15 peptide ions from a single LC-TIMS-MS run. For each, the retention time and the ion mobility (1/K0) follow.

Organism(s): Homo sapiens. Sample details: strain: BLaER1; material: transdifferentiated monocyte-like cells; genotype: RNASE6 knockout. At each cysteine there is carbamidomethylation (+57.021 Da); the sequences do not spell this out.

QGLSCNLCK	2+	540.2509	16.0	0.855
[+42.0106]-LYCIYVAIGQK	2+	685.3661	80.8	0.993
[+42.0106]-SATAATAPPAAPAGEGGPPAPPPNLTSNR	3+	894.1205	60.8	1.012
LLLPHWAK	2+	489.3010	48.6	0.863
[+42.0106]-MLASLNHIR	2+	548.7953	5.3	0.878
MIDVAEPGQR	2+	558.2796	27.7	0.846
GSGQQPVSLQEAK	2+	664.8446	17.4	0.941
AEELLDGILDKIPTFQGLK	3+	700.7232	90.7	0.928
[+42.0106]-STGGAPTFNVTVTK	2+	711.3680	42.5	0.948
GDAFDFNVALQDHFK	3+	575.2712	73.6	0.833
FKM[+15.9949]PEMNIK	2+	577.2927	25.4	0.888
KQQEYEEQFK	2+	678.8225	11.0	0.957
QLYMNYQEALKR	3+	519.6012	45.9	0.802
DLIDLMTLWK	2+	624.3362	94.3	0.908
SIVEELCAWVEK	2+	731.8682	85.7	1.000